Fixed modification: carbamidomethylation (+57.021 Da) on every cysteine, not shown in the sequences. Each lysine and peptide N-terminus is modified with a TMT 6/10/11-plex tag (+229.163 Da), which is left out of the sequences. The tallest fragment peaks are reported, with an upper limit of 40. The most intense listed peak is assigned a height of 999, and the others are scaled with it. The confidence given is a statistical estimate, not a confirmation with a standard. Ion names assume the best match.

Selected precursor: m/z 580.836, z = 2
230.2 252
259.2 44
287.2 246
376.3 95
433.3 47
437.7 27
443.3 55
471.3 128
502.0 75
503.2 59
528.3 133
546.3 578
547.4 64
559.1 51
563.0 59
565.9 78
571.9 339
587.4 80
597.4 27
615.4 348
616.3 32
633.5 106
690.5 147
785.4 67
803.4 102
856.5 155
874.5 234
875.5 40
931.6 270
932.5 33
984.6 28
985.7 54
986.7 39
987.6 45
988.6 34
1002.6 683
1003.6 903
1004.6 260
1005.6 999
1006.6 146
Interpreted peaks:
y1 +K 376.3
y2 +G 433.3
y3 +P(ox) 546.3
y4 +S 633.5
y5 +G 690.5
y7 +P(ox)A 874.5
y7^2+ 437.7
b1 +G 287.2
b3 +P(ox)A 471.3
b4 +G 528.3
b5 +S 615.4
b7 +P(ox)G 785.4
y7-18 856.5
b5-18 597.4
a1 259.2
a3 443.3
a5 587.4
p-18^2+ 571.9
y3 isotope 547.4
b5 isotope 616.3
y7 isotope 875.5
ID: GP(ox)AGSP(ox)GK [moderate, 75%]
Neutral mass: 1159.657 Da

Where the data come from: The material is from Mus musculus. Enzyme: trypsin. Fragmentation: CID; instrument: Orbitrap Fusion Lumos. The fragment scans are low resolution (about ±0.5 m/z).